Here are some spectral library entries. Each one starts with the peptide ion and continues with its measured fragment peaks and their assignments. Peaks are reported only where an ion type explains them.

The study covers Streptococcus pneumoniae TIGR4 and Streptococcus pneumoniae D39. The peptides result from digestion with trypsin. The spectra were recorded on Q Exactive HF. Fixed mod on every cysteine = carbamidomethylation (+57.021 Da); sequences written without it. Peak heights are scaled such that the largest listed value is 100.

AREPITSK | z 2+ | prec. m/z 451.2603
70.066 / 20.1 <immonium P>
74.061 / 21.8 <immonium T>
84.081 / 71.8 <immonium K-NH3>
86.097 / 33.8 <immonium L/I>
101.107 / 8.1 <immonium K>
129.102 / 100.0 <y1-H2O>
130.086 / 56.7 <y1-NH3>
147.112 / 65.4 <y1>
211.119 / 26.2 <b2-NH3>
216.135 / 28.5 <y2-H2O>
217.119 / 12.7 <y2-NH3>
227.626 / 8.0 <b4++>
228.146 / 14.7 <b2>
234.145 / 63.2 <y2>
329.190 / 8.3 <a3>
334.687 / 13.1 <b6++>
335.193 / 25.4 <y3>
357.190 / 30.4 <b3>
454.244 / 18.5 <b4>
567.326 / 29.0 <b5>
650.369 / 18.8 <b6-H2O>
668.366 / 8.2 <b6>
Confidence: confident, 99%

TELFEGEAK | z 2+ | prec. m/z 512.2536
74.061 / 35.1 <a1>
86.097 / 36.7 <immonium L/I>
102.055 / 23.3 <immonium E>
120.081 / 23.4 <immonium F>
129.102 / 39.4 <y1-H2O>
203.103 / 100.0 <a2>
218.150 / 28.3 <y2>
231.097 / 93.9 <b2>
347.192 / 10.1 <y3>
404.215 / 27.3 <y4>
533.256 / 26.2 <y5>
793.411 / 15.2 <y7>
Confidence: confident, 99%